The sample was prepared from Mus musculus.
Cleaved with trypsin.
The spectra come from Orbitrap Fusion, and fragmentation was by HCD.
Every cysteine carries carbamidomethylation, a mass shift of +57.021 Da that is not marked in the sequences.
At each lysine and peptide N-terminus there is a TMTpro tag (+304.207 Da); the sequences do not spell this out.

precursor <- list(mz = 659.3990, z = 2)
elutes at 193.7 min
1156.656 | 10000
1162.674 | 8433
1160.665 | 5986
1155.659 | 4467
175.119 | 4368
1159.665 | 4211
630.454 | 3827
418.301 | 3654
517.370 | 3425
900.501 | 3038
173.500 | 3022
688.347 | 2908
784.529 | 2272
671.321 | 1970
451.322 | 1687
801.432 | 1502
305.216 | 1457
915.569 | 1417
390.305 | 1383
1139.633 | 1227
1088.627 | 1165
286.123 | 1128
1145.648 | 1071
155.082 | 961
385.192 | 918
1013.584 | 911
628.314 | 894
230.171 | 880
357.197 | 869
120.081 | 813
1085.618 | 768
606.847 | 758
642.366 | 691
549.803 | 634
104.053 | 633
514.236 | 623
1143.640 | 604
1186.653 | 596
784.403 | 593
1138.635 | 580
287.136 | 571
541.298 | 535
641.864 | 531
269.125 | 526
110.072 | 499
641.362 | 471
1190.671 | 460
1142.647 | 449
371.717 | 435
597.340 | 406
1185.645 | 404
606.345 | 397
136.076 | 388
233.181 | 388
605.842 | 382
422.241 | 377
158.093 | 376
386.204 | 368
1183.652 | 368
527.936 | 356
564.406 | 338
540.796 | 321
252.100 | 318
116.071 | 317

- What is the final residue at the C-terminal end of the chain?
  R (arginine).

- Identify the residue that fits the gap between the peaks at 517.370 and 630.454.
  Measured gap 113.084 versus residue mass 113.084: a match to leucine or isoleucine (L/I).

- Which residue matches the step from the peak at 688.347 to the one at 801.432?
  The gap equals 113.085 and corresponds to leucine or isoleucine (L/I), which has a residue mass of 113.084.

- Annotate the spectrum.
  175.119 y1; 688.347 y6; 801.432 y7; 900.501 y8; 418.301 b1; 517.370 b2; 630.454 b3; 784.529 b5; 915.569 b6; 158.093 y1-NH3; 287.136 y2-NH3; 386.204 y3-NH3; 671.321 y6-NH3; 784.403 y7-NH3; 390.305 a1; 286.123 int. PGM; 385.192 int. PGMV; 514.236 int. PGMVE; 104.053 immonium M; 305.216 intact tag

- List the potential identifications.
  LVLPGMVER, 95%

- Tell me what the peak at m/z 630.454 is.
  The signal at m/z 630.454 corresponds to b3, namely the first 3 residues (LVL), charge 1+.

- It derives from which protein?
  Very-long-chain 3-oxoacyl-CoA reductase (Hsd17b12, O70503), residues 171 to 179 (shared; other genes: 1).

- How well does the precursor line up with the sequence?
  The m/z should be 659.3978 in theory, so the error is +1.8 ppm.

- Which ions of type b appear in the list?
  b1, b2, b3, b5 and b6.